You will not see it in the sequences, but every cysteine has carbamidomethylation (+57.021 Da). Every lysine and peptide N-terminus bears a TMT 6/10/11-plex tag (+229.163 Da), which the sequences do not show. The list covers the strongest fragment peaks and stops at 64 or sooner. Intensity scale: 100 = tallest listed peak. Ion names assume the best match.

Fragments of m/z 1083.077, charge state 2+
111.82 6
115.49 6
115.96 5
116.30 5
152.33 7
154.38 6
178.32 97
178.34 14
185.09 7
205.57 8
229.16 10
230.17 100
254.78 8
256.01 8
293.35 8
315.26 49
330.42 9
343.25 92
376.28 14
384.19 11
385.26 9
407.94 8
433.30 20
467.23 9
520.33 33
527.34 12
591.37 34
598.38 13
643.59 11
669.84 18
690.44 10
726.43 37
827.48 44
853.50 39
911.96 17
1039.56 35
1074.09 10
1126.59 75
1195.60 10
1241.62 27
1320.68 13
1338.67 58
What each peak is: 376.28 y1+, 433.30 y2+, 520.33 y3+, 591.37 y4+, 690.44 y5+, 853.50 y6+, 1126.59 y9+, 1241.62 y10+, 1338.67 y11+, 669.84 y11++, 911.96 y16++, 343.25 b1+, 527.34 b3+, 598.38 b4+, 726.43 b5+, 827.48 b6+, 1039.56 b8+, 315.26 a1+, 185.09 PS internal, 384.19 PSAQ internal, 230.17 tag ion
Sequences that fit: {"LPSAQTPN[+0.9840]GTDYVASGK": "confident, 99%"}
Calculated mass: 2164.1418 Da
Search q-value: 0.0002
Protein match: Protein PRRC2C (PRRC2C, Q9Y520)
Residues: 1960-1976
Taxon: Homo sapiens
Observed mass: 2164.139 Da
Order taken from the database: P2-S3, G9-D11

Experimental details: The sample was taken from Homo sapiens. Recorded for this sample: material: cultured cells. Enzyme: trypsin. These are HCD spectra acquired on Orbitrap Fusion Lumos.